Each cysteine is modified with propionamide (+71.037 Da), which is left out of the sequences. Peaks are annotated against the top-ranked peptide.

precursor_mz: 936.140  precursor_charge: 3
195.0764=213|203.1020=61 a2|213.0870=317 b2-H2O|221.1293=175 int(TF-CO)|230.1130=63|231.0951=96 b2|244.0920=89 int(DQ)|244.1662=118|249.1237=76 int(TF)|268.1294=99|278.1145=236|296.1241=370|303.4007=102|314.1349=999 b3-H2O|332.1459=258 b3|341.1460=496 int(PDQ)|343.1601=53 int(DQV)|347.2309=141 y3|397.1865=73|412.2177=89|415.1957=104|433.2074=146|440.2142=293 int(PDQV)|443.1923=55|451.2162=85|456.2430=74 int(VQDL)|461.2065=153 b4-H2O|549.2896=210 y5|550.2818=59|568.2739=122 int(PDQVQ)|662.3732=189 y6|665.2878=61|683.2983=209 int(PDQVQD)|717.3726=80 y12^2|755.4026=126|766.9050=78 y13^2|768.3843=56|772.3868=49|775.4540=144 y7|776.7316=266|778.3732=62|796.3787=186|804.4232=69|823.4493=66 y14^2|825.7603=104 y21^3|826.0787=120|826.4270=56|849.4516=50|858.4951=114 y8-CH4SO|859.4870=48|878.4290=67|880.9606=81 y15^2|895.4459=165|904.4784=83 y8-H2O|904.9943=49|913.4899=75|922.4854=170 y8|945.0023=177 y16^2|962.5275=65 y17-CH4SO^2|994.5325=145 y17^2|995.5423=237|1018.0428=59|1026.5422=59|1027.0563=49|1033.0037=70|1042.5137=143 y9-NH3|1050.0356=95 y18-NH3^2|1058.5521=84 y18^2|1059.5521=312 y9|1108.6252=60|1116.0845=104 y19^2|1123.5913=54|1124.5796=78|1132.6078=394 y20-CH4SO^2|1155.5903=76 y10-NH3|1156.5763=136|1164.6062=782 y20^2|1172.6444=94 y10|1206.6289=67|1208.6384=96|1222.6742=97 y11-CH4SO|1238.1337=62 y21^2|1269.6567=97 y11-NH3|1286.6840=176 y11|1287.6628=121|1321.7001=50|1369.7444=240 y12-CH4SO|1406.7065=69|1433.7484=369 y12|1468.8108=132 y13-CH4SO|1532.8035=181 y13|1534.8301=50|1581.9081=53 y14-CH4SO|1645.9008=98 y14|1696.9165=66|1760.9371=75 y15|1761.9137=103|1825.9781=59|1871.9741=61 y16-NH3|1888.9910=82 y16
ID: ETTFPDQVQDLVFNLHM[Oxidation]ILSDTVK
Estimated confidence: almost certain, 99%
Elemental formula: C125H196N30O41S
Monoisotopic mass: 2805.3895 Da
Matched intensity: 66%
Cleavages seen: 19 of 23
Protein match: Dedicator of cytokinesis protein 7 (DOCK7, Q96N67)
Location: 1635-1658
Neutral mass: 2805.398 Da

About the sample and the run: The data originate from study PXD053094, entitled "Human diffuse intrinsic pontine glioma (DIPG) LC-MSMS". Organism of origin: Homo sapiens. The sample: material: anti-Flag immunoprecipitate from whole-cell lysate; extract: Flag affinity pull-down, SDS-PAGE gel bands. Proteolysis was carried out with trypsin. The instrument was Q Exactive HF, and the fragmentation method was HCD.